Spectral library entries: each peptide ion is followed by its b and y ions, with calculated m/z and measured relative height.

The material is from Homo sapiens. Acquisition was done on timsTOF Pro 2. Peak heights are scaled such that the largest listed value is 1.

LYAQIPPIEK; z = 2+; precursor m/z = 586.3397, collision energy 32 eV
(276.155,0.116)(y2)  (277.155,0.311)(b2)  (348.192,0.142)(b3)
(476.250,0.138)(b4)  (486.292,0.169)(y4)  (583.345,1.000)(y5)
(589.334,0.258)(b5)  (696.429,0.316)(y6)  (824.488,0.093)(y7)
(895.525,0.365)(y8)  (896.524,0.209)(b8)  (1058.588,0.053)(y9)

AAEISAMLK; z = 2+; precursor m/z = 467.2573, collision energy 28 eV
(260.197,0.146)(y2)  (272.124,0.191)(b3)  (385.208,0.268)(b4)
(391.237,0.299)(y3)  (462.274,0.344)(y4)  (472.240,0.166)(b5)
(549.307,1.000)(y5)  (662.391,0.503)(y6)  (787.402,0.255)(b8)
(791.433,0.331)(y7)  (862.470,0.146)(y8)

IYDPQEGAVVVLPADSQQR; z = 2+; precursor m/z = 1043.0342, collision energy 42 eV
(303.178,0.370)(y2)  (392.182,0.202)(b3)  (489.234,0.133)(b4)
(518.268,0.127)(y4)  (617.293,0.306)(b5)  (633.295,0.133)(y5)
(746.336,0.358)(b6)  (801.385,1.000)(y7)  (803.357,0.058)(b7)
(874.394,0.642)(b8)  (914.469,0.584)(y8)  (973.463,0.405)(b9)
(1013.537,0.625)(y9)  (1072.531,0.266)(b10)  (1112.606,0.220)(y10)
(1171.599,0.069)(b11)  (1211.674,0.243)(y11)  (1282.711,0.075)(y12)
(1284.683,0.538)(b12)  (1339.733,0.133)(y13)

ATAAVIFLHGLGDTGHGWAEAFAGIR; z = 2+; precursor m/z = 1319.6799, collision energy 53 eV
(414.235,0.511)(b5)  (416.262,0.289)(y4)  (527.319,0.889)(b6)
(563.330,0.600)(y5)  (634.367,1.000)(y6)  (674.387,0.911)(b7)
(787.471,0.533)(b8)  (834.447,0.489)(y8)  (924.530,0.244)(b9)
(981.552,0.222)(b10)  (1214.607,0.778)(y11)  (1372.676,0.689)(y13)

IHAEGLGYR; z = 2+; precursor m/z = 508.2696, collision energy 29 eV
(251.150,0.161)(b2)  (322.187,0.155)(b3)  (395.204,0.080)(y3)
(451.230,0.069)(b4)  (508.251,0.062)(b5)  (508.288,0.209)(y4)
(565.309,0.180)(y5)  (678.357,0.086)(b7)  (694.352,0.242)(y6)
(765.389,1.000)(y7)  (841.420,0.038)(b8)  (902.448,0.037)(y8)

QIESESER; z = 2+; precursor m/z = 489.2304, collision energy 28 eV
(304.162,0.783)(y2)  (391.194,0.420)(y3)  (520.236,0.406)(y4)
(607.268,0.812)(y5)  (736.311,1.000)(y6)  (849.395,0.609)(y7)

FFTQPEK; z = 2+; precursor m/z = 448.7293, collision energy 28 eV
(276.155,0.224)(y2)  (295.144,0.138)(b2)  (373.208,1.000)(y3)
(501.267,0.173)(y4)  (524.250,0.043)(b4)  (602.314,0.469)(y5)
(621.303,0.039)(b5)  (749.383,0.390)(y6)

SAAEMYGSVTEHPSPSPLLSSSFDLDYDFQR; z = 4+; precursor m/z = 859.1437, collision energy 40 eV
(490.197,0.273)(b5)  (565.273,0.227)(y4)  (653.260,0.614)(b6)
(696.807,0.477)(y11++)  (728.336,0.886)(y5)  (843.363,0.500)(y6)
(864.880,0.227)(b17++)  (921.422,1.000)(b18++)  (956.447,0.318)(y7)

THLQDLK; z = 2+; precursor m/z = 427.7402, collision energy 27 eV
(239.114,0.490)(b2)  (260.197,0.296)(y2)  (352.198,0.479)(b3)
(480.257,0.377)(b4)  (503.282,0.408)(y4)  (595.283,1.000)(b5)
(616.366,0.459)(y5)  (708.367,0.214)(b6)  (753.425,0.102)(y6)